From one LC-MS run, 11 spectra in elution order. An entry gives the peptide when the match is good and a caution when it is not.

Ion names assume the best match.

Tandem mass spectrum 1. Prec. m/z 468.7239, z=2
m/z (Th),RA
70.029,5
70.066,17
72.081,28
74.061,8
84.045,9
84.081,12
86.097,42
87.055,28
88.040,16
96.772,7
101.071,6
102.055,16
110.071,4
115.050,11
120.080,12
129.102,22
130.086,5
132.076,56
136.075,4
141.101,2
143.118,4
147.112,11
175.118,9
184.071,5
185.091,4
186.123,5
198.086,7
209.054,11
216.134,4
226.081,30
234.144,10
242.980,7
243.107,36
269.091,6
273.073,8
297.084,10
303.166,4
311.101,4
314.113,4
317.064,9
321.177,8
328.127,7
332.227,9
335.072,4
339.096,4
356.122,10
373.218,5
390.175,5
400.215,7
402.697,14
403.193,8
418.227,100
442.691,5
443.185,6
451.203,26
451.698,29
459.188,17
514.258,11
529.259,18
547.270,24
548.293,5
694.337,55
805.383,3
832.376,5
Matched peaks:
* 147.112 = y1 +K
* 234.144 = y2 +S
* 321.177 = y3 +S
* 418.227 = y4 +P
* 547.270 = y5 +E
* 694.337 = y6 +F
* 243.107 = b2 +NQ
* 390.175 = b3 +F
* 129.102 = y1-H2O
* 130.086 = y1-NH3
* 216.134 = y2-H2O
* 303.166 = y3-H2O
* 400.215 = y4-H2O
* 529.259 = y5-H2O
* 402.697 = y7-H2O++
* 226.081 = b2-NH3
* 87.055 = a1
* 185.091 = internal PS
* 70.066 = immonium P
* 84.045 = immonium E-H2O
* 84.081 = immonium K-NH3
* 101.071 = immonium Q
* 102.055 = immonium E
* 120.080 = immonium F
Best match: NQFEPSSK
How sure: 99%
Next best: -

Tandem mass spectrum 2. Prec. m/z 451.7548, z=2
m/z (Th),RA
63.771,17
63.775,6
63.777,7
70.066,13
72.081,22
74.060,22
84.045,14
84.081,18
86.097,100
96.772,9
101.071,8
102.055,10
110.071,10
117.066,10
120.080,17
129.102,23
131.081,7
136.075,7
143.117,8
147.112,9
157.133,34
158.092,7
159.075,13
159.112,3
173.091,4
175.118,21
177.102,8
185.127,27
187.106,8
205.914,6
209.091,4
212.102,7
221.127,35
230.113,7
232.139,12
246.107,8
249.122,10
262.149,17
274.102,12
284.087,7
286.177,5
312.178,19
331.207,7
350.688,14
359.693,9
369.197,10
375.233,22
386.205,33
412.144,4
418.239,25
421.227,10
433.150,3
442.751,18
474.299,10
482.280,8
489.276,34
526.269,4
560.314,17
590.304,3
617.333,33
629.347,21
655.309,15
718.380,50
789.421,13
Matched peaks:
* 175.118 = y1 +R
* 232.139 = y2 +G
* 331.207 = y3 +V
* 418.239 = y4 +S
* 489.276 = y5 +A
* 560.314 = y6 +A
* 617.333 = y7 +G
* 718.380 = y8 +T
* 359.693 = y8++
* 789.421 = y9 +A
* 185.127 = b2 +LA
* 286.177 = b3 +T
* 158.092 = y1-NH3
* 350.688 = y8-H2O++
* 386.205 = y9-H2O++
* 157.133 = a2
* 442.751 = parent-H2O++
* 131.081 = internal TG-CO
* 159.075 = internal TG
* 159.112 = internal SV-CO
* 173.091 = internal AT
* 187.106 = internal SV
* 212.102 = internal ATG-H2O
* 230.113 = internal ATG
* 72.081 = immonium V
* 74.060 = immonium T
* 86.097 = immonium L/I
Best match: LATGAASVGR
How sure: 99%
Next best: -

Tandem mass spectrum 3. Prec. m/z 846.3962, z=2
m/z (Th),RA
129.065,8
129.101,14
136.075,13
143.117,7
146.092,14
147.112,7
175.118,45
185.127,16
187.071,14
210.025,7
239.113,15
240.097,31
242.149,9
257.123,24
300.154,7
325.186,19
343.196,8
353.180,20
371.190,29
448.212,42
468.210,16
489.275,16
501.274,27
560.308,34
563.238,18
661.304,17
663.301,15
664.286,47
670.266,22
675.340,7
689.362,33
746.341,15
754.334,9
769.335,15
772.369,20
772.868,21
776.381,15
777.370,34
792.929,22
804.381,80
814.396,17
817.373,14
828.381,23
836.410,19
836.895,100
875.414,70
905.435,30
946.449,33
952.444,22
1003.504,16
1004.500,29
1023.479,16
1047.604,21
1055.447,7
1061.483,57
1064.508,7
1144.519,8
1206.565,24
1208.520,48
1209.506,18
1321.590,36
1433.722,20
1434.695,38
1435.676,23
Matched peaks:
* 175.118 = y1 +R
* 489.275 = y5
* 560.308 = y6 +A
* 689.362 = y7 +E
* 804.381 = y8 +N[Deamidated]
* 875.414 = y9 +A
* 946.449 = y10 +A
* 1061.483 = y11 +D
* 1208.520 = y12 +M[Oxidation]
* 1321.590 = y13 +L
* 661.304 = y13++
* 754.334 = y15++ +GE
* 185.127 = b2 +LA
* 242.149 = b3 +G
* 371.190 = b4 +E
* 746.341 = b7 +LM[Oxidation]D
* 817.373 = b8 +A
* 1144.519 = y12-CH4SO
* 353.180 = b4-H2O
* 343.196 = a4
* 814.396 = parent-CH4SO++
* 300.154 = internal GEL
Best match: LAGELM[Oxidation]DAAN[Deamidated]EAGSAVR
How sure: 99%
Next best: -

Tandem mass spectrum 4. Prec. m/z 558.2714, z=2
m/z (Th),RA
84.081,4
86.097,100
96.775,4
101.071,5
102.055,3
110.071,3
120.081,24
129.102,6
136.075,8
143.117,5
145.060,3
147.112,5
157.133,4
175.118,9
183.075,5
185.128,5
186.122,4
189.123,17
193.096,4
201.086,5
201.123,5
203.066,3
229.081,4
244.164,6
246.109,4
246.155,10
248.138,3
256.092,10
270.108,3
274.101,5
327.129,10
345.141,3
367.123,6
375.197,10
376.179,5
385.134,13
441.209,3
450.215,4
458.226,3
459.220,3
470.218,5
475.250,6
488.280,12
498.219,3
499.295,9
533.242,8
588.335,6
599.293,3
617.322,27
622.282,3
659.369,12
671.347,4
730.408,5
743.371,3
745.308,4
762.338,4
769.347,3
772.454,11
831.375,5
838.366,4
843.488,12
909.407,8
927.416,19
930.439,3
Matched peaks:
* 189.123 = y2 +IG
* 145.060 = b2 +GS
* 459.220 = b4 +K[Carbamidomethyl]E
* 622.282 = b5 +Y
* 769.347 = b6 +F
* 927.416 = b8 +SA
* 441.209 = b4-H2O
* 838.366 = b7-H2O
* 909.407 = b8-H2O
* 86.097 = immonium L/I
* 102.055 = immonium E
* 120.081 = immonium F
* 136.075 = immonium Y
Best match: GSK[Carbamidomethyl]EYFSAIG
How sure: 45%
Next best: [Carbamidomethyl]-GSKEYFSAIG (prob. 15%); GSKE[Carbamidomethyl]YFSAIG (prob. 10%); another sequence or form (prob. 30%)

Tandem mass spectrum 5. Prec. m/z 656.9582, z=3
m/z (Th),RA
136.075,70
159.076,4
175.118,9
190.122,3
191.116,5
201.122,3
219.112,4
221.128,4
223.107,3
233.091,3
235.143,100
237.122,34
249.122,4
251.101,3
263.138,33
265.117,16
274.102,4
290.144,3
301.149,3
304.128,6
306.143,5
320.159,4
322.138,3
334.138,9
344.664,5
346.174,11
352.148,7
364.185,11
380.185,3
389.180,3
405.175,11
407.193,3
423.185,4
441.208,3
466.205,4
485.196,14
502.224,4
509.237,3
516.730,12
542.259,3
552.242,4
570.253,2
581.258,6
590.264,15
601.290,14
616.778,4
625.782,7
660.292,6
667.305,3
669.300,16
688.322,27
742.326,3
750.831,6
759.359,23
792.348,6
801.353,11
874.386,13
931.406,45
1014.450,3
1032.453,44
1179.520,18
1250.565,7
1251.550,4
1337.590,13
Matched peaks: no ion series assigned
Best match: unassigned

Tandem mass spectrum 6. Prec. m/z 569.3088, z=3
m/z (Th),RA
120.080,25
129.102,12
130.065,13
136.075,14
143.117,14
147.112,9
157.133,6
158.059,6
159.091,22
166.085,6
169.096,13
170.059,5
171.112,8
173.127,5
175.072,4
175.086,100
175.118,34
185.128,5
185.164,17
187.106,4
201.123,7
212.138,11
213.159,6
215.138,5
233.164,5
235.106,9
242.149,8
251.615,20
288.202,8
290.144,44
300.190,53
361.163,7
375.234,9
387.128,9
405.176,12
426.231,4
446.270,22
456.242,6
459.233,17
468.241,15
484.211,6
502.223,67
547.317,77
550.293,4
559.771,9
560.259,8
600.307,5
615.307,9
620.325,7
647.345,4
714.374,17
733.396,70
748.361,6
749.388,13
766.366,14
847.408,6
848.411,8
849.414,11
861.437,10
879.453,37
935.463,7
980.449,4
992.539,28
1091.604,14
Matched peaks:
* 175.118 = y1 +R
* 290.144 = y2 +D
* 502.223 = y4 +PN[Deamidated]
* 251.615 = y4++
* 615.307 = y5 +I
* 714.374 = y6 +V
* 185.128 = b2 +LA
* 550.293 = b5 +EHV
* 766.366 = b7 +DT
* 879.453 = b8 +L
* 992.539 = b9 +I
* 1091.604 = b10 +V
* 484.211 = y4-H2O
* 748.361 = b7-H2O
* 861.437 = b8-H2O
* 157.133 = a2
Best match: LAEHVDTLIVIPN[Deamidated]DR
How sure: 99%
Next best: -

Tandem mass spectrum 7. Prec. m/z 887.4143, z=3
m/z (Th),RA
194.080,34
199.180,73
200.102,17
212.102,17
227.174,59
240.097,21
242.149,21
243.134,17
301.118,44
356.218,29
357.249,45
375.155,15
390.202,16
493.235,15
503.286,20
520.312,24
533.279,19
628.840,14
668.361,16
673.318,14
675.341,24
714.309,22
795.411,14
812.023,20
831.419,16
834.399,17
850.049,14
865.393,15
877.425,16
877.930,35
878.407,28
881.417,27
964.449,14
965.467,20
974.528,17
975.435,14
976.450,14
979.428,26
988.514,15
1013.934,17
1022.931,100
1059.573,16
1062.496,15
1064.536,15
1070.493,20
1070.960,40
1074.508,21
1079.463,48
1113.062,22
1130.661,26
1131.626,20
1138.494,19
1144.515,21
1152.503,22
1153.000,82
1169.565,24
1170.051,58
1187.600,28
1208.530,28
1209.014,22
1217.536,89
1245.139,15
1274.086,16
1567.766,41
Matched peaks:
* 357.249 = y3 +PLK
* 520.312 = y4 +Y
* 878.407 = y16++
* 979.428 = y18++ +SD
* 1022.931 = y19++ +S
* 1079.463 = y20++ +L
* 1153.000 = y21++ +F
* 1217.536 = y22++ +E
* 812.023 = y22+++
* 1274.086 = y23++ +L
* 227.174 = b2 +LL
* 356.218 = b3 +E
* 503.286 = b4 +F
* 1070.960 = b20++
* 1152.503 = b21++ +Y
* 1062.496 = y9-H2O
* 1013.934 = y19-H2O++
* 1070.493 = y20-H2O++
* 1144.515 = y21-NH3++
* 1208.530 = y22-H2O++
* 1209.014 = y22-NH3++
* 199.180 = a2
* 881.417 = parent-H2O+++
* 200.102 = internal QA
* 243.134 = internal LE
* 390.202 = internal LEF
Best match: LLEFLSSDQAQGGYAAANHEYPLK with a potassium ion in place of a proton (+37.956 Da) (unlocalised)
How sure: 40%
Next best: another sequence or form (prob. 60%)

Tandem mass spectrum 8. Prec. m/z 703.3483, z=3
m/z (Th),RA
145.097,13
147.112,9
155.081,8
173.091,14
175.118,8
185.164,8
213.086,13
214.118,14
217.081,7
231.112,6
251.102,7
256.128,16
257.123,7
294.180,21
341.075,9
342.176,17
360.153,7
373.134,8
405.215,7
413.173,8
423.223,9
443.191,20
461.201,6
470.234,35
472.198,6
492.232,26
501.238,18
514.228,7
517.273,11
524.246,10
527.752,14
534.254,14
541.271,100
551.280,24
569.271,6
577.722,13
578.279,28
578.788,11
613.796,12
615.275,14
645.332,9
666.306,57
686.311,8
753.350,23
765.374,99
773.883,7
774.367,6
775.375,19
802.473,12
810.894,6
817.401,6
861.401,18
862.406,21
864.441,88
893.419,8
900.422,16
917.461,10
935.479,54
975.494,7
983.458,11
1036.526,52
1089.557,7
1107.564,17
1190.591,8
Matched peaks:
* 147.112 = y1 +K
* 294.180 = y2 +F
* 423.223 = y3 +E
* 551.280 = y4 +Q
* 666.306 = y5 +D
* 765.374 = y6 +V
* 864.441 = y7 +V
* 935.479 = y8 +A
* 1036.526 = y9 +T
* 1107.564 = y10 +A
* 214.118 = b2 +[Carbamidomethyl]-VG
* 342.176 = b3 +Q
* 470.234 = b4 +Q
* 541.271 = b5 +A
* 753.350 = b7 +PD
* 900.422 = b8 +F
* 405.215 = y3-H2O
* 534.254 = y4-NH3
* 917.461 = y8-H2O
* 1089.557 = y10-H2O
* 1190.591 = y11-H2O
* 775.375 = y14-H2O++
* 810.894 = y15-H2O++
* 524.246 = b5-NH3
* 983.458 = b9-H2O
* 145.097 = internal TA-CO
* 155.081 = internal TA-H2O
* 173.091 = internal TA
* 213.086 = internal PD
* 257.123 = internal QQ
* 360.153 = internal PDF
* 373.134 = internal DQE
* 461.201 = internal PDFT
Best match: [Carbamidomethyl]-VGQQAPDFTATAVVDQEFK
How sure: 75%
Next best: another sequence or form (prob. 25%)

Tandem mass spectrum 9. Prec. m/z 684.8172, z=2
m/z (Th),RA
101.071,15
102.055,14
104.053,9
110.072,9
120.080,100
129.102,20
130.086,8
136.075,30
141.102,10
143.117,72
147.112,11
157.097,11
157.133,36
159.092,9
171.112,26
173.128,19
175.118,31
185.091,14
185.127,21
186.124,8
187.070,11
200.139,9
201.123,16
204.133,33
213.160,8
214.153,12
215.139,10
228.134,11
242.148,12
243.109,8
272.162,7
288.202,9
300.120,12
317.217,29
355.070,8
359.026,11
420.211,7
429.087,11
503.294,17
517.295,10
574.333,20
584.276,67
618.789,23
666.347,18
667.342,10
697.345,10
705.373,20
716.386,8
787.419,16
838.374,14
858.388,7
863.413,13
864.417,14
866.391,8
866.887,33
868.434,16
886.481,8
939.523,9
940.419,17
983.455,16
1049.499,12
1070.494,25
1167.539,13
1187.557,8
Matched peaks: no ion series assigned
Best match: no confident match

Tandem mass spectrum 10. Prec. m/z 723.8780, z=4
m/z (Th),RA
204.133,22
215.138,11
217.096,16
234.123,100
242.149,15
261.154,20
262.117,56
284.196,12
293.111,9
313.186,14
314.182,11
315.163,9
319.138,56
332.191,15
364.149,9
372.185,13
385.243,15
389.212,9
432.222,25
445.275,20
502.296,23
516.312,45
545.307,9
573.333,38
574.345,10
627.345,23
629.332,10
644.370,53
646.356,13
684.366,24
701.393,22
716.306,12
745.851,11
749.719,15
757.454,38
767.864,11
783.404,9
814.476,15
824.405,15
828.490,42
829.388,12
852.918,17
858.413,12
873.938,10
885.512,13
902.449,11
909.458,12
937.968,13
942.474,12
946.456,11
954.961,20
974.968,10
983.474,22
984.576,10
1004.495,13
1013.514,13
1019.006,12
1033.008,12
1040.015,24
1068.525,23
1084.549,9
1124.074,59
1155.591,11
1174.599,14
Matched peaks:
* 204.133 = y2 +GK
* 332.191 = y3 +Q
* 445.275 = y4 +L
* 516.312 = y5 +A
* 644.370 = y6 +Q
* 757.454 = y7 +L
* 828.490 = y8 +A
* 984.576 = y10 +GV
* 1019.006 = y18++
* 1124.074 = y20++ +PI
* 749.719 = y20+++
* 1174.599 = y21++ +T
* 783.404 = y21+++
* 262.117 = b2 +NF
* 319.138 = b3 +G
* 432.222 = b4 +L
* 545.307 = b5 +L
* 646.356 = b6 +T
* 954.961 = b16++
* 983.474 = b17++ +G
* 1033.008 = b18++ +V
* 1068.525 = b19++ +A
* 314.182 = y3-H2O
* 315.163 = y3-NH3
* 627.345 = y6-NH3
* 629.332 = b6-NH3
* 946.456 = b16-NH3++
* 974.968 = b17-NH3++
* 234.123 = a2
* 215.138 = internal LT
* 242.149 = internal LQ
* 284.196 = internal GLL
* 313.186 = internal ALQ
* 385.243 = internal GLLT
Best match: NFGLLTPIEQH[Carbamidomethyl]HAETYGVALQALQGK
How sure: 30%
Next best: NFGLLTPIEQHH[Carbamidomethyl]AETYGVALQALQGK (prob. 30%); NFGLLTPIE[Carbamidomethyl]QHHAETYGVALQALQGK (prob. 10%); NFGLLTPIEQHHAE[Carbamidomethyl]TYGVALQALQGK (prob. 10%); another sequence or form (prob. 20%)

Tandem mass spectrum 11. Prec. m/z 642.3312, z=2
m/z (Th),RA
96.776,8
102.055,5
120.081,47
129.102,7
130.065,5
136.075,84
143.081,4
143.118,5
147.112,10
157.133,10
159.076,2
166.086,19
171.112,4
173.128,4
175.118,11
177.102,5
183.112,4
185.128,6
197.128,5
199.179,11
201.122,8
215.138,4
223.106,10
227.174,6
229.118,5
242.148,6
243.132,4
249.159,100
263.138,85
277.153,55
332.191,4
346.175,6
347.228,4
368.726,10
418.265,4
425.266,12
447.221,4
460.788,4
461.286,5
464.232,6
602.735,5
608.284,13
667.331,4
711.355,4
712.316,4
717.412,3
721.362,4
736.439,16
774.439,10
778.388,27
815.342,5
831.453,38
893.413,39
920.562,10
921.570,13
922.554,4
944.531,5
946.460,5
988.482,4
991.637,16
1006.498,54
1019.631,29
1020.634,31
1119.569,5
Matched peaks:
* 147.112 = y1 +K
* 464.232 = y3 +WM
* 608.284 = y5 +GS
* 721.362 = y6 +L
* 778.388 = y7 +G
* 893.413 = y8 +D
* 1006.498 = y9 +I
* 1119.569 = y10 +L
* 277.153 = b2 +YL
* 129.102 = y1-H2O
* 988.482 = y9-H2O
* 249.159 = a2
* 143.118 = internal GL-CO
* 171.112 = internal GL
* 199.179 = internal LI-CO
* 201.122 = internal ID-CO
* 227.174 = internal LI
* 229.118 = internal ID
* 136.075 = immonium Y
Best match: YLIDGLGSWMK picked at isotope +1
How sure: 99%
Next best: -

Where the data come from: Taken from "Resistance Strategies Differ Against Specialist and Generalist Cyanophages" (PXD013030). Experimental condition: organism: Synechococcus; treatment: cyanophage infection. The protease used was trypsin. Peptides were fragmented with HCD and the spectra were recorded on Q Exactive.